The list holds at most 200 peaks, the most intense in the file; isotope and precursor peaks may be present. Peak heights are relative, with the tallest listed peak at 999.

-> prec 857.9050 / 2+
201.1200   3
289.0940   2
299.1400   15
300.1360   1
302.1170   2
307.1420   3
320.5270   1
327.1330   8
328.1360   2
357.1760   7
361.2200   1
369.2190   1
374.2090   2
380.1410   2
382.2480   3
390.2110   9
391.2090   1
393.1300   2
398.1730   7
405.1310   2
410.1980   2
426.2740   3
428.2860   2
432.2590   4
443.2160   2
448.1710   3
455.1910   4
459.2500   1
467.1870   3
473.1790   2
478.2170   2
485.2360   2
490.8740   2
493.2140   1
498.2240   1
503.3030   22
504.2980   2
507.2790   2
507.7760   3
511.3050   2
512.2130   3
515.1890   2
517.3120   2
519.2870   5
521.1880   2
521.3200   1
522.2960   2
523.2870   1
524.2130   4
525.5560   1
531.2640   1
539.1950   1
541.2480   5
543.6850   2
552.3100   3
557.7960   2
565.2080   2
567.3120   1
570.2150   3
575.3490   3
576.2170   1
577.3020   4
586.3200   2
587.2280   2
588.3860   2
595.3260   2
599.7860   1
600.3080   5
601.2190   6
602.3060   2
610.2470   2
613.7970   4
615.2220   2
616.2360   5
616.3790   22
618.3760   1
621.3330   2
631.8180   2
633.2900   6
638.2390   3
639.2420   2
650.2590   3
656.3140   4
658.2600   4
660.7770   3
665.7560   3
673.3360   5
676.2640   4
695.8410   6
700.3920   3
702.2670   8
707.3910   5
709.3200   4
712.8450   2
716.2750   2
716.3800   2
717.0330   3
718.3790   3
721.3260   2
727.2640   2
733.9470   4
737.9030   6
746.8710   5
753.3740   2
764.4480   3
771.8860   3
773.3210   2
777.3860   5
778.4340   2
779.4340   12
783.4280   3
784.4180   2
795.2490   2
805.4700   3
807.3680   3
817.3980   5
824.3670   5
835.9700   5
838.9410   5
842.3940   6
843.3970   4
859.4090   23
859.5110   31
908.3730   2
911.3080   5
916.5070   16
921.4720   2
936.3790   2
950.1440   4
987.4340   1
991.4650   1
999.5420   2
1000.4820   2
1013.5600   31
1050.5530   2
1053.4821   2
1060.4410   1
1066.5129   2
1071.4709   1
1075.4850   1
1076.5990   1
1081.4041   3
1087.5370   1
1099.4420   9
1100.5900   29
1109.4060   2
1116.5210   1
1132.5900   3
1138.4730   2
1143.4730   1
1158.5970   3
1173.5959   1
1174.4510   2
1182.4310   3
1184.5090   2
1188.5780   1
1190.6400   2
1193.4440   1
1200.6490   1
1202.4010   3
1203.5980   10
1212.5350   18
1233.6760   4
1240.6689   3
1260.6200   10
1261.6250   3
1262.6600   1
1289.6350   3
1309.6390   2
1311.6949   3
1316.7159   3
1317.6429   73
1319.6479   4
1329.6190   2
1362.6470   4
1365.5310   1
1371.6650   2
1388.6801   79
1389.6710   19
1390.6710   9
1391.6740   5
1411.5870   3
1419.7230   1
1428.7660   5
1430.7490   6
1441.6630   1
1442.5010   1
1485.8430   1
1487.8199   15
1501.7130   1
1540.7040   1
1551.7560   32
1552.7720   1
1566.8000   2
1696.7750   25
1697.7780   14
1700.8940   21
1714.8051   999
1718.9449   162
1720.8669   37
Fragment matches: 1714.8051 parent, 1388.6801 y13, 1317.6429 y12, 1551.7560 y14, 1013.5600 y8, 1100.5900 y9, 616.3790 y5, 503.3030 y4, 1212.5350 b11, 916.5070 y7, 299.1400 a2, 779.4340 y6, 1260.6200 y11, 1203.5980 y10, 390.2110 y3, 1099.4420 b10, 702.2670 b7, 327.1330 b2, 398.1730 b3, 455.1910 b4, 512.2130 b5, 1261.6250 y11 M+1, 507.2790 y8++, 602.3060 y10++, 328.1360 b2 M+1, 587.2280 a6, 908.3730 a9, 615.2220 b6, 936.3790 b9, 1371.6650 y13-NH3, 1552.7720 y14 M+1, 1540.7040 b14
Top candidate: YYAGGCSPHYILNTR
Assignment confidence: 0.99
Modified residues: none
Molecular formula: C77H111N21O22S
Calculated mass: 1713.7933 Da
Mass error: +1.2 ppm
Intensity explained: 65%
Bond coverage: 13 of 14
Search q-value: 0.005
Observed mass: 1713.795 Da
Order not shown by the fragments: N13-T14

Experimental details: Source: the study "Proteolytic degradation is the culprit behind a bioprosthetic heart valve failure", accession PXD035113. organism=Homo sapiens. Cleaved with trypsin. The measurements were made on maXis.